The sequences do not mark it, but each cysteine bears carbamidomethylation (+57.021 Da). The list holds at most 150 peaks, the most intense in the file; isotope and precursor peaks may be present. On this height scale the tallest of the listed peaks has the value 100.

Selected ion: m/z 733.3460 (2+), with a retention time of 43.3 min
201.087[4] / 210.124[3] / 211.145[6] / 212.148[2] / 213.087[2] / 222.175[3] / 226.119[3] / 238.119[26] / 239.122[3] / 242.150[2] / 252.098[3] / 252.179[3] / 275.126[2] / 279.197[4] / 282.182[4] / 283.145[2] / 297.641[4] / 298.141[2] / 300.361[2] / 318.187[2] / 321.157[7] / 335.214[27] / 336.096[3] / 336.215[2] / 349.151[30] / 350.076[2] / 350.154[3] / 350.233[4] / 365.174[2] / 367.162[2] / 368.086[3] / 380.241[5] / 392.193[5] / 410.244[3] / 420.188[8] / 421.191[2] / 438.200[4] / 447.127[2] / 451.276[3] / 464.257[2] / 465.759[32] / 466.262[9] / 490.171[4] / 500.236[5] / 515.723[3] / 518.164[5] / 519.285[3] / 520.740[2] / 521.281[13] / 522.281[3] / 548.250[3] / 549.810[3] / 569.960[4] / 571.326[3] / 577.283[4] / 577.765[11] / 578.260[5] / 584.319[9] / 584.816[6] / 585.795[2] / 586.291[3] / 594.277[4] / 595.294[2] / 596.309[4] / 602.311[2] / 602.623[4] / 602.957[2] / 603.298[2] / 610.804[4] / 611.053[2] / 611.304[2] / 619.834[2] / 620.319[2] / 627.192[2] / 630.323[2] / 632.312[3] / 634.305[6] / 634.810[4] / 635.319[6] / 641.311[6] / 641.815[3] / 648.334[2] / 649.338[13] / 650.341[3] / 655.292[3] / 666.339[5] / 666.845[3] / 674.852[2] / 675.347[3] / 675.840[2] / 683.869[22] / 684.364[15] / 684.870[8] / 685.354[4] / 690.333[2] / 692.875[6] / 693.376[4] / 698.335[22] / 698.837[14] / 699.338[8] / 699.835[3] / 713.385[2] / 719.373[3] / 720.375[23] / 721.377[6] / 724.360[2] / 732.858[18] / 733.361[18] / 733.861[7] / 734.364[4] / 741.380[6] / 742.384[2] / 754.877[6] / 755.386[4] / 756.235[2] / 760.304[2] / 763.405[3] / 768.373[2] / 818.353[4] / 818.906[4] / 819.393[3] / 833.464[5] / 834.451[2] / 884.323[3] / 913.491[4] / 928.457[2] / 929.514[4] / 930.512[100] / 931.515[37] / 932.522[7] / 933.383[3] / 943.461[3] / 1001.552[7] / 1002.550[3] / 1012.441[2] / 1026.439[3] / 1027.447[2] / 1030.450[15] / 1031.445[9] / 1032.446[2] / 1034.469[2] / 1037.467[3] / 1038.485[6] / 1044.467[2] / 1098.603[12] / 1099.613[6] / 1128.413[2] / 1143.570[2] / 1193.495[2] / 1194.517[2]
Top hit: EAS(ph)PAPLAQGEPGR(+6) (confidence 99%)
Modifications: phosphorylation on S3 and a heavy SILAC label on R14 | Calculated mass: 1464.6706 Da | Mass error: +4.7 ppm | Share of listed intensity explained: 42% | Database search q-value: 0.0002 | From protein: PHD and RING finger domain-containing protein 1 (PHRF1, Q9P1Y6) | Protein's organism: Homo sapiens | Precursor neutral mass: 1464.677 Da | Residues the ladder does not order: E1-A2, P12-R14
Peak annotations: 201.087: b2; 211.145: PL internal; 212.148: PL internal 13C; 282.182: APL internal; 318.187: y3-NH3; 335.214: y3; 336.096: AS(ph)P internal; 336.215: y3 13C; 350.076: b3-H2O; 367.162: b4-H3PO4; 368.086: b3; 410.244: PLAQ internal; 438.200: b5-H3PO4; 447.127: b4-H2O; 464.257: y4; 465.759: y9++; 466.262: y9++ 13C; 518.164: b5-H2O; 521.281: y5; 522.281: y5 13C; 549.810: y11++; 584.319: y12-H3PO4++; 584.816: y12-H3PO4++ 13C; 596.309: PLAQGE internal; 619.834: y13-H3PO4++; 632.312: y6-NH3; 648.334: b7-H3PO4; 649.338: y6; 650.341: y6 13C; 719.373: b8-H3PO4; 720.375: y7; 721.377: y7 13C; 833.464: y8; 913.491: y9-NH3; 930.512: y9; 931.515: y9 13C; 932.522: y9 13C2; 1001.552: y10; 1002.550: y10 13C; 1098.603: y11; 1099.613: y11 13C

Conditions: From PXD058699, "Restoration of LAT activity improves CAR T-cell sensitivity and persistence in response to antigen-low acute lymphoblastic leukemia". Sample: Homo sapiens. Cleaved with trypsin. Acquisition: HCD on Q Exactive HF-X.